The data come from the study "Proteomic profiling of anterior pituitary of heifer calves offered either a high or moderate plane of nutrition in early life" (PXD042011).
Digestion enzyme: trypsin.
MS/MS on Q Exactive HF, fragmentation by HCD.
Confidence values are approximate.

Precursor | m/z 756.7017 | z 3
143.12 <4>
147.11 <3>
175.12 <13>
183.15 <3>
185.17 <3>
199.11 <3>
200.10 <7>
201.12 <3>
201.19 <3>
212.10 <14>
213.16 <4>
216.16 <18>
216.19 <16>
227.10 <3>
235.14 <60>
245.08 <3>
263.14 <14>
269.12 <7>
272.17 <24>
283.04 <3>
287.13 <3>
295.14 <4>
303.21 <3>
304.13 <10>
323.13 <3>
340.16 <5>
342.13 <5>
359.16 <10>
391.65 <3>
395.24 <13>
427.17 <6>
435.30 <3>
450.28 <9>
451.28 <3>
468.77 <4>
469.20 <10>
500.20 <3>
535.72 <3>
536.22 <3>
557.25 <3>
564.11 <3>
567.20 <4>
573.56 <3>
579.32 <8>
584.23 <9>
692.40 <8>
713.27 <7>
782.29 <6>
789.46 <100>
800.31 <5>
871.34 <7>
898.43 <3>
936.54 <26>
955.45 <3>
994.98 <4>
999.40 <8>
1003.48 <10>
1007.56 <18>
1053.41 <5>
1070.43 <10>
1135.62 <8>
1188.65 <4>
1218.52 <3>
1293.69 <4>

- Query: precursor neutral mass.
  2267.083 Da, found by subtracting 1.00728 from the m/z and multiplying the difference by 3.

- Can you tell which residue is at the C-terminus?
  Arginine (R)

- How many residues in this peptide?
  Number of residues: 20.

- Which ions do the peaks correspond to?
  175.12 y1 +R
303.21 y2 +K
450.28 y3 +F
579.32 y4 +E
692.40 y5 +L
789.46 y6 +P
395.24 y6++
936.54 y7 +F
468.77 y7++
1007.56 y8 +A
1135.62 y9 +Q
1293.69 y11 +SA
1003.48 y18++
263.14 b2 +VY
1188.65 y10-H2O
994.98 y18-NH3++
235.14 a2
200.10 internal-AQ
212.10 internal-PN
245.08 internal-ED
269.12 internal-PNG
287.13 internal-SAQ
340.16 internal-PNGA
469.20 internal-PNGAE
584.23 internal-PNGAED

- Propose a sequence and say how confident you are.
  VYPNGAEDESAQAFPLEFKR, confident, 99%

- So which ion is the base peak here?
  The signal at m/z 789.46 is annotated y6: the last 6 residues (PLEFKR), charge 1+.